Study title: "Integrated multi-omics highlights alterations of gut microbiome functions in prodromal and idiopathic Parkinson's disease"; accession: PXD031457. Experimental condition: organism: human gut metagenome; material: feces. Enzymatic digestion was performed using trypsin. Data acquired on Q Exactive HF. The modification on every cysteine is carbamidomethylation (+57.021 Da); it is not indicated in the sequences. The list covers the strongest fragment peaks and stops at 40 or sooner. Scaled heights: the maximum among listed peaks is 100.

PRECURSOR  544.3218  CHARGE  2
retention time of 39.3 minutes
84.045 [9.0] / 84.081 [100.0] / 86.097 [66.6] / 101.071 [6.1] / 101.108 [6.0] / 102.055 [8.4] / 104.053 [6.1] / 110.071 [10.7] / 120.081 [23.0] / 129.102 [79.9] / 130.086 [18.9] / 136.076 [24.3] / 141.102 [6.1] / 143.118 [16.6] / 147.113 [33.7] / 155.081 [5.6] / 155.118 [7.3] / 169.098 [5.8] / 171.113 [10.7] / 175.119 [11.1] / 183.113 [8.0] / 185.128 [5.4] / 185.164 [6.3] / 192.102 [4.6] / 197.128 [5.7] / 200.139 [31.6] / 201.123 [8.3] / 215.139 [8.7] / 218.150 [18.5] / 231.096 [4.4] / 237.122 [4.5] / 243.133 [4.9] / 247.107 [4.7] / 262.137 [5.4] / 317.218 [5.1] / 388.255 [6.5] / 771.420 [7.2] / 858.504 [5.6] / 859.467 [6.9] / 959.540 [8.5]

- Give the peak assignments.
  y1 +K (147.11), y2 +A (218.15), y3 +V (317.22), y4 +A (388.26), y9 (959.54), b7 (771.42), y1-H2O (129.10), y1-NH3 (130.09), y2-H2O (200.14), y2-NH3 (201.12), a1 (101.11), immonium E-H2O (84.05), immonium K-NH3 (84.08), immonium L/I (86.10), immonium E (102.06)

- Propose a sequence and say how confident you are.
  KTELEVAVAK
ID confidence: 99%
Could also be: none found

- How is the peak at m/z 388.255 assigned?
  It is y4 at m/z 388.255: the last 4 residues (AVAK), charge 1+.

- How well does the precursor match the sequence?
  Expected m/z 544.3215; deviation +0.5 ppm.

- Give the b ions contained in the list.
  b7.